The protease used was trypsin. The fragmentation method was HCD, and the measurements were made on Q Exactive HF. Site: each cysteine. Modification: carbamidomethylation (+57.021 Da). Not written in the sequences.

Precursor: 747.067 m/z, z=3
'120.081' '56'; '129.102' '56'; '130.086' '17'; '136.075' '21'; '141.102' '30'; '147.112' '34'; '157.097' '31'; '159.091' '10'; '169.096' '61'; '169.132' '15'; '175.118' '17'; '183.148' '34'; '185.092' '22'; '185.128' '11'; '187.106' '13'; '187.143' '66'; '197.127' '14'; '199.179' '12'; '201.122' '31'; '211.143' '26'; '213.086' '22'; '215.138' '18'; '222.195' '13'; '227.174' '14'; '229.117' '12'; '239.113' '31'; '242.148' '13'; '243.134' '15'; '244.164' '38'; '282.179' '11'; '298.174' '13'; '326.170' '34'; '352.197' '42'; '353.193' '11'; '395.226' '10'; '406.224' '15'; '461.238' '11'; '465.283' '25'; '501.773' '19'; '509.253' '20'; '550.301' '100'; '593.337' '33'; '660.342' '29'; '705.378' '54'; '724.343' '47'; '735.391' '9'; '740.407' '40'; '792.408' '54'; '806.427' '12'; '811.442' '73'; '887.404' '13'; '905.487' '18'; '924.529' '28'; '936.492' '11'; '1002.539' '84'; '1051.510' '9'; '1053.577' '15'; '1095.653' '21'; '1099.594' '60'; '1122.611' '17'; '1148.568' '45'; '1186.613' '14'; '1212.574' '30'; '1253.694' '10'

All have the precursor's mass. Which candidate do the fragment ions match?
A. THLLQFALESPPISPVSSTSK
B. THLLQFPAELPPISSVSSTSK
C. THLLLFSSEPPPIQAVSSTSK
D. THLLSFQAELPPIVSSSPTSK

Option A. Looking at matched b and y ions, we get 20 for A, 7 for B, 6 for C and 10 for D.

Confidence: confident
Peaks accounted for:
147.112: y1
509.253: y5
705.378: y7
353.193: y7^2
792.408: y8
905.487: y9
1002.539: y10
501.773: y10^2
1099.594: y11
550.301: y11^2
1186.613: y12
239.113: b2
352.197: b3
465.283: b4
593.337: b5
740.407: b6
811.442: b7
406.224: b7^2
924.529: b8
1053.577: b9
129.102: y1-H2O
130.086: y1-NH3
157.097: internal-SP-CO
169.096: internal-VS-H2O
169.132: internal-PV-CO
183.148: internal-PI-CO
185.092: internal-SP
185.128: internal-AL
187.106: internal-VS
197.127: internal-PV
199.179: internal-LL-CO
201.122: internal-IS
211.143: internal-PI
215.138: internal-LE-CO
227.174: internal-LL
242.148: internal-LQ
243.134: internal-LE
298.174: internal-PIS
395.226: internal-SPPI
461.238: internal-FALE
120.081: immonium F